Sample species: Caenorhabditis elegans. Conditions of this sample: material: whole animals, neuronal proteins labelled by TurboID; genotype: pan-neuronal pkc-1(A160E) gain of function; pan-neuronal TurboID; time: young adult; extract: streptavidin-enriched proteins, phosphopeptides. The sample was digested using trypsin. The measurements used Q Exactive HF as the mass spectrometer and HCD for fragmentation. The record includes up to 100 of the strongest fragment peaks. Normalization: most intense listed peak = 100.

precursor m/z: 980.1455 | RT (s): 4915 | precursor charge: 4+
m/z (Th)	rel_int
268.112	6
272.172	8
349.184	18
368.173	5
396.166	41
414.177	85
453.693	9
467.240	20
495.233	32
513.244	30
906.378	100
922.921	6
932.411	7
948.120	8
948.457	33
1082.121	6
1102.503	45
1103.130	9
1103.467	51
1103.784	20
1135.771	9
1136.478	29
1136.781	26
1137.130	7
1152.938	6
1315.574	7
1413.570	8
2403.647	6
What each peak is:
y3	349.184
y8	906.378
y8++	453.693
y10	1102.503
y30+++	1135.771
b3	414.177
b4	513.244
b12	1413.570
y13-H3PO4	1315.574
b3-H2O	396.166
b4-H2O	495.233
Suggested sequence: EHFVPDDEIDSEHM(+15.99)NESDKYASGS(+79.97)PVPSEEDSSR (less likely); alternatively EHFVPDDEIDSEHM(+15.99)NESDKYAS(+79.97)GSPVPSEEDSSR (less likely); alternatively EHFVPDDEIDSEHM(+15.99)NES(+79.97)DKYASGSPVPSEEDSSR (less likely); alternatively EHFVPDDEIDSEHM(+15.99)NESDKY(+79.97)ASGSPVPSEEDSSR (less likely)
The site of the modification is ambiguous.
Precursor neutral mass: 3916.553 Da